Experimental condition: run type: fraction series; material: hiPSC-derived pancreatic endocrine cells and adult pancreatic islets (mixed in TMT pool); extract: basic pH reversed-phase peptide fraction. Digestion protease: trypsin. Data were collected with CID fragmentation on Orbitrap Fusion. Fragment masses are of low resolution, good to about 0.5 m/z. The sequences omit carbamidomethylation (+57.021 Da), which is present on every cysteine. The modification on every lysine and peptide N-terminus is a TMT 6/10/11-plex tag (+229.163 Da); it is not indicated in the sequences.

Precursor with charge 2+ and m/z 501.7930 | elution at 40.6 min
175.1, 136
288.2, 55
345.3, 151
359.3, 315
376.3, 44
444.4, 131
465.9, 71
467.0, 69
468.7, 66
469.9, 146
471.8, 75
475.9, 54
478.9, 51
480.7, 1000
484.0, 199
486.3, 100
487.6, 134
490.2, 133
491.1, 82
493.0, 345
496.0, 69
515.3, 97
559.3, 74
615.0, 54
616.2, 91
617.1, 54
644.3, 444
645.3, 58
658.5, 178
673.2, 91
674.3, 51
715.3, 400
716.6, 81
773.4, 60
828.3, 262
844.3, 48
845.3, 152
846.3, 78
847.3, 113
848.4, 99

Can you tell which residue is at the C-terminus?
R (arginine).

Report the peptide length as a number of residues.
7 amino acid residues.

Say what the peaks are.
644.3: b4; 715.3: b5; 493.0: parent-H2O²⁺; 359.3: y3; 828.3: b6; 658.5: y6; 345.3: b1; 175.1: y1; 444.4: b2; 515.3: b3; 559.3: y5; 645.3: b4 iso1; 288.2: y2

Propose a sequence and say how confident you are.
DVAEALR, confident, 99%

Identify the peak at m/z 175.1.
The annotation at m/z 175.1 is y1, which stands for the last residue (R), charge 1+.

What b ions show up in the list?
b1, b2, b3, b4, b5 and b6.